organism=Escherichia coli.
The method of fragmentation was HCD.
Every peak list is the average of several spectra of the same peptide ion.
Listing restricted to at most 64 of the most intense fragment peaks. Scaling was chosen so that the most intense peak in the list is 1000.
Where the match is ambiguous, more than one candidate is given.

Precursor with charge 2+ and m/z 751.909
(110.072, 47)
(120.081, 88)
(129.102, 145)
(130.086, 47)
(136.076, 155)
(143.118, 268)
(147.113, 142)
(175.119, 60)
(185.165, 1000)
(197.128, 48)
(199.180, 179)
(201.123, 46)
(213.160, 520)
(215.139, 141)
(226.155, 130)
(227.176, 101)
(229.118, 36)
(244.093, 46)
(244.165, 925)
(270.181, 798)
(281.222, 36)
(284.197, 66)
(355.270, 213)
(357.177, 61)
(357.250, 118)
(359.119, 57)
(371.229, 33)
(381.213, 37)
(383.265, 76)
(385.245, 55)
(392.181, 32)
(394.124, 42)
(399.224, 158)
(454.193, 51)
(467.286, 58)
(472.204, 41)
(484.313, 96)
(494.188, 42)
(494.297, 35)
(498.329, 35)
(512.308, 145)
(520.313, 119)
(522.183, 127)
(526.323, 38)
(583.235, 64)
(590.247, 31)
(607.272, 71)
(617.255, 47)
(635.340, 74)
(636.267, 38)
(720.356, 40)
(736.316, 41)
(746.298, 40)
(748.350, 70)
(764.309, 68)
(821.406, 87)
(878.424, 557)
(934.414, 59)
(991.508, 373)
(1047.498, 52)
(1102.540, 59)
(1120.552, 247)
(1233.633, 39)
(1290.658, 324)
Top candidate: VLGLELGADDYLPK (confidence 45%) / IVGLEIGADDYIPK (confidence 40%)
The evidence is split between these peptides.
Peak labels (first sequence):
m/z 129.102: y1-H2O
m/z 130.086: y1-NH3
m/z 136.076: immonium Y
m/z 147.113: y1
m/z 185.165: a2
m/z 213.160: b2
m/z 226.155: y2-H2O
m/z 244.093: internal-GAD
m/z 244.165: y2
m/z 270.181: b3
m/z 284.197: internal-LGL
m/z 355.270: a4
m/z 357.177: internal-LGAD
m/z 357.250: y3
m/z 359.119: internal-GADD
m/z 383.265: b4
m/z 392.181: internal-DYL
m/z 394.124: internal-DDY
m/z 484.313: a5
m/z 494.297: b5-H2O
m/z 512.308: b5
m/z 520.313: y4
m/z 635.340: y5
m/z 821.406: y7
m/z 878.424: y8
m/z 991.508: y9
m/z 1102.540: y10-H2O
m/z 1120.552: y10
m/z 1233.633: y11
m/z 1290.658: y12